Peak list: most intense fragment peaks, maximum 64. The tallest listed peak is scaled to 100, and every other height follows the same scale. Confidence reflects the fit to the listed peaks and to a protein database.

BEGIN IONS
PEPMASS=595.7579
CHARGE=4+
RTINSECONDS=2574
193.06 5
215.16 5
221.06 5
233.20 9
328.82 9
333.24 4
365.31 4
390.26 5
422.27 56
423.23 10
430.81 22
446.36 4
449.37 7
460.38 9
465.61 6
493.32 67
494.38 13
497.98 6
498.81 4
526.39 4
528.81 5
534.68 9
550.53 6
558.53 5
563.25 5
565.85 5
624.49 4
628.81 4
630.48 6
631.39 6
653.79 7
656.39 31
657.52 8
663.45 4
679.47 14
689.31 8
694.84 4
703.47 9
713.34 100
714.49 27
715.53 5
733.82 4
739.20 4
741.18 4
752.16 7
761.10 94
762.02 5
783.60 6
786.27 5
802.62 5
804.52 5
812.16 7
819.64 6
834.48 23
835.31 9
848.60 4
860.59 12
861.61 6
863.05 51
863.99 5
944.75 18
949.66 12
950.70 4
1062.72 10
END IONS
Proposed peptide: GTDKC(cam)AC(cam)SNHEPYFGYAGAFK
Est. probability: 99%
Mods: carbamidomethylation on C5 and carbamidomethylation on C7
Elemental formula: C104H146N28O33S2
Monoisotopic mass: 2379.0049 Da
Mass error: -1.0 ppm
Share of listed intensity explained: 68%
Order not fixed by the main ion series: G1-P12, A19-K21
Identified fragments:
365.31 → y3
422.27 → y4
493.32 → y5
656.39 → y6
328.82 → y6^2
713.34 → y7
860.59 → y8
430.81 → y8^2
679.47 → b12^2
761.10 → b13^2
834.48 → b14^2
863.05 → b15^2
944.75 → b16^2
423.23 → y4 iso1
494.38 → y5 iso1
657.52 → y6 iso1
714.49 → y7 iso1
861.61 → y8 iso1

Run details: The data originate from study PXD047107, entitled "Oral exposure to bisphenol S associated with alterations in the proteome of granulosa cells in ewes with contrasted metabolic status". The sample is from Ovis aries. The sample: strain: Ile-de-France; material: granulosa cells from preovulatory follicles; fraction: gel band 1. Digestion protease: trypsin. MS instrument: LTQ Orbitrap Velos. Expect fragment mass errors of up to 0.5 m/z.